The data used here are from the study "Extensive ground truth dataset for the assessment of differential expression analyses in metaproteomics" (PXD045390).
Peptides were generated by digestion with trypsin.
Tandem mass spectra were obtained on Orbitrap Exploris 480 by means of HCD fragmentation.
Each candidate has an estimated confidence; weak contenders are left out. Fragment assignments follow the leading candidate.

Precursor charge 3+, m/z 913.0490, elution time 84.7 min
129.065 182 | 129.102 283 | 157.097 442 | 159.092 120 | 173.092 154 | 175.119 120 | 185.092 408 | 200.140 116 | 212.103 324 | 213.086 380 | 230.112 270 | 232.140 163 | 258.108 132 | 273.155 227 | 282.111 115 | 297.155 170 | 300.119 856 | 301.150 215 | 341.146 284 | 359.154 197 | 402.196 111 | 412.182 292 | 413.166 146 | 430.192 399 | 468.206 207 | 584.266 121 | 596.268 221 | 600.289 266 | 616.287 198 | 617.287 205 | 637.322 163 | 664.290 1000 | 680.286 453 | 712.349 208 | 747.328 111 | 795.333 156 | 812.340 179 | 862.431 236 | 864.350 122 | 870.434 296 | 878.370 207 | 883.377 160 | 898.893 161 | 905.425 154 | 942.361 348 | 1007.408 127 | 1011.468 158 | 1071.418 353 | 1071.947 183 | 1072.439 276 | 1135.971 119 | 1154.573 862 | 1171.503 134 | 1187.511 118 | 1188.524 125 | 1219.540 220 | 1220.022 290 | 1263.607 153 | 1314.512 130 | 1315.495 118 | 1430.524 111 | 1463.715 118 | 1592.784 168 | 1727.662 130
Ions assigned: 175.12: y1+, 232.14: y2+, 664.29: y6+, 795.33: y7+, 942.36: y8+, 1071.42: y9+, 1314.51: y11+, 185.09: b2+, 300.12: b3+, 468.21: b5+, 596.27: b6+, 812.34: b8+, 883.38: b9+, 1011.47: b10+, 600.29: y6-CH4SO+, 878.37: y8-CH4SO+, 1007.41: y9-CH4SO+, 282.11: b3-H2O+, 157.10: a2+, 297.16: internal PAQ, 412.18: internal DPAQ, 413.17: internal PEAD, 159.09: immonium W
Likeliest peptide: SPDPAQSEAKPEADGWEM[Oxidation]MPGM[Oxidation]MGR
Estimated confidence: weak, 55%
Also possible: SPDPAQSEAKPEADGWEM[Oxidation]MPGMM[Oxidation]GR [weak, 40%]
Same sequence; the site is what is uncertain.
Probable second peptide in the scan: ATGAEPGGELYVESLSDAKGPAPTYEK, charge 3, m/z 913.11; its peaks: 173.09: b2+, 230.11: b3+, 301.15: b4+, 430.19: b5+, 584.27: b7+, 637.32: y5+, 862.43: y8+, 1592.78: y15+